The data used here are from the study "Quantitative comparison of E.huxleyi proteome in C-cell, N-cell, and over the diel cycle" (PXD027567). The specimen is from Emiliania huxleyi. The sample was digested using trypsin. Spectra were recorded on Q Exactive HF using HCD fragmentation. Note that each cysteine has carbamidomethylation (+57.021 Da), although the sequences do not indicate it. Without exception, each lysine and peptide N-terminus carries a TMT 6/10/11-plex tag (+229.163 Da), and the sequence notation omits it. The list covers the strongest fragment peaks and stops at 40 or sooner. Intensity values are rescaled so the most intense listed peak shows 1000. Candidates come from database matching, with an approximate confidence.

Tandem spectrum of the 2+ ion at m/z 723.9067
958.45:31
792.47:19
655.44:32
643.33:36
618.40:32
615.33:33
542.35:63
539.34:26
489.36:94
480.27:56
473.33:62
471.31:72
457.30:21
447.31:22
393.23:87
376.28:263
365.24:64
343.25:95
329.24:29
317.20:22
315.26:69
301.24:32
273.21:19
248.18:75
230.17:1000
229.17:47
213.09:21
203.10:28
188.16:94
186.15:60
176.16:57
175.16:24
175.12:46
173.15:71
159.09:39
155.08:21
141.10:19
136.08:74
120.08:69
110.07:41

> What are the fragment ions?
y1 376.28
y2 489.36
y3 618.40
b1 393.23
b2 480.27
b3 643.33
b5 958.45
a1 365.24
a3 615.33
immonium Y 136.08
immonium W 159.09
cleaved tag 230.17

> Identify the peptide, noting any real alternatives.
YSYWELK
Chance of being right: 99%